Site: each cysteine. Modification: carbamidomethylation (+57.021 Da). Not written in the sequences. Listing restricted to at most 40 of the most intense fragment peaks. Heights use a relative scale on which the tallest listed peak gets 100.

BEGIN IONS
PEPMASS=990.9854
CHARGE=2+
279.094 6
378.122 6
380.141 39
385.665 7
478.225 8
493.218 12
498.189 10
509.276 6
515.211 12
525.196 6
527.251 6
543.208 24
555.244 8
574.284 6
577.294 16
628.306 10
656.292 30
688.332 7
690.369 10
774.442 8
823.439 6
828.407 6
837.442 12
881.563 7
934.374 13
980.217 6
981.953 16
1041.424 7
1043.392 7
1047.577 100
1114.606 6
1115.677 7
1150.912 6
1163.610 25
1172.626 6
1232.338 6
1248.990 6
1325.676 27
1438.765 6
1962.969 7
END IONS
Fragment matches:
mz,ion
380.141,b3
478.225,y4
515.211,a4
525.196,b4-H2O
543.208,b4
555.244,internal-YDYL
577.294,y5
656.292,b5
690.369,y6
837.442,y7
934.374,b7
1047.577,y9
1325.676,y11
1438.765,y12
What it could be:
- TYDYLYDPLFIVSSER - confident, 99%
Modifications: none; Molecular formula: C93H133N19O29; Explained intensity: 60%; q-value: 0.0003; Taxon: Mus musculus; Precursor neutral mass: 1979.956 Da

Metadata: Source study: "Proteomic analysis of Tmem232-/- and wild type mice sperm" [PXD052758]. Material from Mus musculus was analysed. Sample details: material: sperm from caudal epididymis; time: 8 weeks old; multiplexed genotypes: Tmem232 knockout and wild type. Peptides were produced with trypsin as the protease. Data were collected on timsTOF Pro. Multiply charged fragments may be listed at their singly charged m/z, since the data were charge-deconvoluted.